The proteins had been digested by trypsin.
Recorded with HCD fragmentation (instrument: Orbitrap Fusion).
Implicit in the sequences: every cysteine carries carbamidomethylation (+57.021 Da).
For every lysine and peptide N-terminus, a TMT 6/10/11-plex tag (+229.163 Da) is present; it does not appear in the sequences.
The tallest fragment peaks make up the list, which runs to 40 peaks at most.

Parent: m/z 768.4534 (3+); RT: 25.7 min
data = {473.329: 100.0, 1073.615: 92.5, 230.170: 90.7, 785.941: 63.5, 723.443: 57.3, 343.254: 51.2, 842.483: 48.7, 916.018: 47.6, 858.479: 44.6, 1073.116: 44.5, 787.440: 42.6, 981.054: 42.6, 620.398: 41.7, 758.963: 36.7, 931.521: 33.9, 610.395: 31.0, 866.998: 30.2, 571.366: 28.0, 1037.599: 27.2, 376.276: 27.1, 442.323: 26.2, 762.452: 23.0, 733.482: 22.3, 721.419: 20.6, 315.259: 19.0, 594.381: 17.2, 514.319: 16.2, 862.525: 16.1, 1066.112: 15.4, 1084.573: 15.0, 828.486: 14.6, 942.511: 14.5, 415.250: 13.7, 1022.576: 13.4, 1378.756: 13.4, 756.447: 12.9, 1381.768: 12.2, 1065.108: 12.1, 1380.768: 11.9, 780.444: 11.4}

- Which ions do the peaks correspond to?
  376.28 -> y(1)+ +K, 473.33 -> y(2)+ +P, 620.40 -> y(3)+ +F, 733.48 -> y(4)+ +I, 862.53 -> y(5)+ +E, 610.40 -> y(6)++ +K, 723.44 -> y(8)++ +PE, 758.96 -> y(9)++ +A, 867.00 -> y(11)++ +SE, 931.52 -> y(12)++ +E, 981.05 -> y(13)++ +V, 343.25 -> b(1)+ +L, 442.32 -> b(2)+ +V, 571.37 -> b(3)+ +E, 787.44 -> b(5)+ +SE, 858.48 -> b(6)+ +A, 1084.57 -> b(8)+ +PE, 721.42 -> b(9)++ +K, 785.94 -> b(10)++ +E, 842.48 -> b(11)++ +I, 916.02 -> b(12)++ +F, 315.26 -> a(1)+, 762.45 -> parent-H2O+++, 230.17 -> intact tag

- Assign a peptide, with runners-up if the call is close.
  LVESEAPEKEIFPK
Conf.: 0.99
Could also be: none

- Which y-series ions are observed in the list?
  y1, y2, y3, y4, y5, y6, y8, y9, y11, y12 and y13.

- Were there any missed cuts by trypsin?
  missed=1; after K9.

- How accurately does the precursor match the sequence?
  The mass error is -0.4 ppm, as the calculated m/z is 768.4537.